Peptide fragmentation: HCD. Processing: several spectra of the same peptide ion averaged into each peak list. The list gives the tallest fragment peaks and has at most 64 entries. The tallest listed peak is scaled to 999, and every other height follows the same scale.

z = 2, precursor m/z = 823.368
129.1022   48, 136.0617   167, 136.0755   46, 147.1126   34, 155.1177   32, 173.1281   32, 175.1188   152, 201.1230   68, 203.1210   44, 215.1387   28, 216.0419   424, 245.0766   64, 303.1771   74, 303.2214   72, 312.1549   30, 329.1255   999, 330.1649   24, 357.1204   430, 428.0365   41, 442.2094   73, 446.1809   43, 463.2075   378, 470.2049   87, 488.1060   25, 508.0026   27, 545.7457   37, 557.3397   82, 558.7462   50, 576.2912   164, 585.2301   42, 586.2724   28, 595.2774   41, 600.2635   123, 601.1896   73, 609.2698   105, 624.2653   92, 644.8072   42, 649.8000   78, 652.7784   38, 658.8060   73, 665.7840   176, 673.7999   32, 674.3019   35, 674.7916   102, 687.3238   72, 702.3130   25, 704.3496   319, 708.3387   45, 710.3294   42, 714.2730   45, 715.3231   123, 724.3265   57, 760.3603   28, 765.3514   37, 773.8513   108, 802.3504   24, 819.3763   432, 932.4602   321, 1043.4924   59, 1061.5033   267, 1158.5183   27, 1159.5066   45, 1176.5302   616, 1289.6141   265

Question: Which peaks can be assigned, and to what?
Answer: y1 = 175.1188, y2 = 303.1771, y3 = 463.2075, y4 = 576.2912, y5 = 704.3496, y6 = 819.3763, y7 = 932.4602, y8 = 1061.5033, y9 = 1176.5302, y10 = 1289.6141, b2 = 357.1204, b3 = 470.2049, b4 = 585.2301, b5 = 714.2730, y3-NH3 = 446.1809, y5-NH3 = 687.3238, y6-NH3 = 802.3504, y8-H2O = 1043.4924, y9-H2O = 1158.5183, y9-NH3 = 1159.5066, a1 = 216.0419, a2 = 329.1255, a3 = 442.2094, int DE = 245.0766, imm(Y) = 136.0755

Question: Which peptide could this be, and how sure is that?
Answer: {"Y[+79.9663]IIDELDQIC[+57.0215]QR": "very high, 99%"}

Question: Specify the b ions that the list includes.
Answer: b2, b3, b4 and b5.

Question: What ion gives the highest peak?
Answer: The annotation at m/z 329.1255 is a2, which stands for the first 2 residues (YI), charge 1+, minus CO.

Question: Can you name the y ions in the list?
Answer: y1, y2, y3, y4, y5, y6, y7, y8, y9 and y10.

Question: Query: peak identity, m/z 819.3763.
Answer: The signal at m/z 819.3763 is annotated y6: the last 6 residues (DQICQR), charge 1+.